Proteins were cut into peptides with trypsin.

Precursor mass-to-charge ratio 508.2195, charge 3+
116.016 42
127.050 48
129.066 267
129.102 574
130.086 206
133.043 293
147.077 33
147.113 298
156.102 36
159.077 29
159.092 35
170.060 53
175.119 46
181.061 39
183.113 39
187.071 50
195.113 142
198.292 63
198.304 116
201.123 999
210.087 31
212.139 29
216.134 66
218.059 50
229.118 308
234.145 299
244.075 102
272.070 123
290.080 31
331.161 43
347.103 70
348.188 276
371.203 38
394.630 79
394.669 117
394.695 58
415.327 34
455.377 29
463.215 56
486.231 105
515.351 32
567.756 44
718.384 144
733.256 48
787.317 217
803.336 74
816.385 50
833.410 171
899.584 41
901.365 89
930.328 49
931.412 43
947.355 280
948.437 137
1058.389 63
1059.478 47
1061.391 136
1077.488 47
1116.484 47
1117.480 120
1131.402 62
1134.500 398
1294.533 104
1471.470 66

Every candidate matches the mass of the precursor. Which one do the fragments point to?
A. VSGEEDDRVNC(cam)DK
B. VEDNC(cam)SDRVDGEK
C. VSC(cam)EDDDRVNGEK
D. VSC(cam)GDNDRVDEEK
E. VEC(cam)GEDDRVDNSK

It is E, VEC(cam)GEDDRVDNSK.

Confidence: confident, 99%
What each peak is: {"201.12": "a2", "129.10": "y1-H2O", "1134.50": "y10", "229.12": "b2", "234.15": "y2", "147.11": "y1", "133.04": "imm(C(cam))", "348.19": "y3", "130.09": "y1-NH3", "833.41": "y7", "718.38": "y6", "948.44": "y8", "272.07": "internal EC(cam)-H2O", "1117.48": "y10-NH3", "486.23": "internal DDRV", "1294.53": "y11", "347.10": "internal EC(cam)G", "216.13": "y2-H2O", "463.22": "y4", "218.06": "internal C(cam)G", "816.39": "y7-NH3", "187.07": "internal GE", "1116.48": "y10-H2O", "1077.49": "y9", "1059.48": "y9-H2O", "567.76": "y10^2+", "931.41": "y8-NH3", "331.16": "y3-NH3", "371.20": "internal DRV", "290.08": "internal EC(cam)", "159.08": "internal GE-CO"}